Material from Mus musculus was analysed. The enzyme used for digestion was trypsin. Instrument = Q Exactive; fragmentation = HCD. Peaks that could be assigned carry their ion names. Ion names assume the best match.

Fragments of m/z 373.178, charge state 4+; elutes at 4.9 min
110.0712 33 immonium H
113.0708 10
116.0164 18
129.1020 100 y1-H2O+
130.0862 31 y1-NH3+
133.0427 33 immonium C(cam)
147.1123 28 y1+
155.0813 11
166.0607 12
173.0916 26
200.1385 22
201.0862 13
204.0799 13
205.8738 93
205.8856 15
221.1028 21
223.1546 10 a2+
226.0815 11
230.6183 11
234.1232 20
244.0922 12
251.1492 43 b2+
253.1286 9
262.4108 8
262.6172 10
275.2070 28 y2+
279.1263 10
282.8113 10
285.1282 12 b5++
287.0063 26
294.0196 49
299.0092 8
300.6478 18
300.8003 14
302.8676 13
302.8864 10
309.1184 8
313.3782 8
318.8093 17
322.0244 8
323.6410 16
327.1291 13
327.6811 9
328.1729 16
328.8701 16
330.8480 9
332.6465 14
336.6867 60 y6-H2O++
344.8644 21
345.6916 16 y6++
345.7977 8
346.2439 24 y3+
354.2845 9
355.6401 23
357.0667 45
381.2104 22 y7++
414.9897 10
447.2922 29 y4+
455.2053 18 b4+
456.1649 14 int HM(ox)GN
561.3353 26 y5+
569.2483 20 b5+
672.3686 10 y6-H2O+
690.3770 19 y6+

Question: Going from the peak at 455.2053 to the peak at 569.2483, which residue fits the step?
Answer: It works out to 114.0430, which fits asparagine (N) (residue mass 114.0429).

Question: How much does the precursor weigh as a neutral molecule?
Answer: 1488.683 Da, where the mass equals 4 times (m/z − 1.00728).

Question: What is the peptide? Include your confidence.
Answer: IHM(ox)GNC(cam)AENTAKK (99%)

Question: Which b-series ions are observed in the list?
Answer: b2, b4 and b5.